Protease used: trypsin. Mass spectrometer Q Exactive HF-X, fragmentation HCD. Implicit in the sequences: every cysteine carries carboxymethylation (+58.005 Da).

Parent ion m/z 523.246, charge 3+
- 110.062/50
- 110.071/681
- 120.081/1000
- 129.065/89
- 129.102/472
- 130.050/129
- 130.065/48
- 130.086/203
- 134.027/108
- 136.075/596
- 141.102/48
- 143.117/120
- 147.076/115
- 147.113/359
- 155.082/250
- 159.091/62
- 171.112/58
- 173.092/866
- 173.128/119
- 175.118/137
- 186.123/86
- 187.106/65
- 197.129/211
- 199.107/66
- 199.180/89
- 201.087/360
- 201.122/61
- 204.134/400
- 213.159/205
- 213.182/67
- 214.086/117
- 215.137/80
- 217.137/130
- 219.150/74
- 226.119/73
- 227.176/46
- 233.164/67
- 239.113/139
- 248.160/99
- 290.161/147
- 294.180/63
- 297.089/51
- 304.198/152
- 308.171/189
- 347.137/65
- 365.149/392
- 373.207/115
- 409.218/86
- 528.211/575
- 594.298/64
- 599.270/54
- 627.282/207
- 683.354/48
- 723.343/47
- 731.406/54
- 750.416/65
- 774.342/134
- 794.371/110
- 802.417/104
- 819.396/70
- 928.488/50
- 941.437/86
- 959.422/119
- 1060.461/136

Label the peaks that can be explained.
y1 +K (147.11) | y2 +G (204.13) | y3 +C (365.15) | y4 +Y (528.21) | y5 +V (627.28) | y6 +F (774.34) | y8 +GQ (959.42) | y9 +T (1060.46) | y10(2+) +H (599.27) | b2 +AE (201.09) | b8 (794.37) | b9 +F (941.44) | y1-18 (129.10) | y1-17 (130.09) | y2-18 (186.12) | y2-17 (187.11) | y3-18 (347.14) | a2 (173.09) | int. GI-28 (143.12) | int. GI (171.11) | int. HT (239.11) | int. GIH (308.17) | int. GIHT (409.22) | imm. H (110.07) | imm. F (120.08) | imm. Y (136.08)

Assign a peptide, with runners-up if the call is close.
AEGIHTGQFVYCGK
Probability: 0.99

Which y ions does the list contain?
y1, y2, y3, y4, y5, y6, y8, y9 and y10.

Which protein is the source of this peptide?
Large ribosomal subunit protein uL2 (Rpl8, P62918, Mus musculus), residues 79 to 92 (shared; other genes: 3).